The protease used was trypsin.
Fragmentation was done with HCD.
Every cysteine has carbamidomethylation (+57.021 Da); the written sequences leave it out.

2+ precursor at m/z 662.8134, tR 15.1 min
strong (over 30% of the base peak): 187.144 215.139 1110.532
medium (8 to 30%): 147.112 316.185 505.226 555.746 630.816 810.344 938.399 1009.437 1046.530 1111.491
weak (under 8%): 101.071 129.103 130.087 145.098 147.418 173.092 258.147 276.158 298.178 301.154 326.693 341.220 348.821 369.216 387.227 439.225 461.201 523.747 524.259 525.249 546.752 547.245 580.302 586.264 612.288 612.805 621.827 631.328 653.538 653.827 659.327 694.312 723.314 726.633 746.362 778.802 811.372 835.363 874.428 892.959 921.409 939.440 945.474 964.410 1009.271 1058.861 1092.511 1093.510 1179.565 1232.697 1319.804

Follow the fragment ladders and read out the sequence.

The 2+ precursor ion, m/z 662.8134, has neutral mass 1323.612 Da.

We read the y series from the C-terminus, starting from water plus a proton (19.018):
y1 147.112: +128.094 = K
y2 276.158: +129.046 = E
y3 439.225: +163.067 = Y
y4 586.264: +147.039 = M(+15.99)
y5 723.314: +137.050 = H
y6 810.344: +87.030 = S
y7 938.399: +128.055 = Q
y8 1009.437: +71.038 = A
Going from the last y ion to the whole peptide (MH+): 315.18 = a stretch of undetermined residues

b ions: N-terminus first, starting mass one proton (1.007):
b2 215.139: +214.132 = a gap consistent with L/I + T
b3 316.185: +101.046 = T
b4 387.227: +71.042 = A

The steps fix [214.132]TAQSHM(+15.99)YEK, where a mass stands for residues that they leave open.

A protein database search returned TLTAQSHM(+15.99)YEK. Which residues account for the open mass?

- TL: calculated 214.132, observed 214.132
Whole peptide: calculated 1323.613 Da, measured 1323.612.

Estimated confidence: very high, 99%
Peak labels: 147.112 is y1, 276.158 is y2, 439.225 is y3, 586.264 is y4, 723.314 is y5, 810.344 is y6, 938.399 is y7, 1009.437 is y8, 505.226 is y8^2, 555.746 is y9^2, 612.288 is y10^2, 215.139 is b2, 316.185 is b3, 387.227 is b4, 525.249 is b9^2, 129.103 is y1-18, 130.087 is y1-17, 258.147 is y2-18, 461.201 is y7-17^2, 523.747 is y9-64^2, 546.752 is y9-18^2, 547.245 is y9-17^2, 298.178 is b3-18, 369.216 is b4-18, 187.144 is a2, 630.816 is prec-64^2, 145.098 is internal-TA-28, 173.092 is internal-TA, 101.071 is Q immonium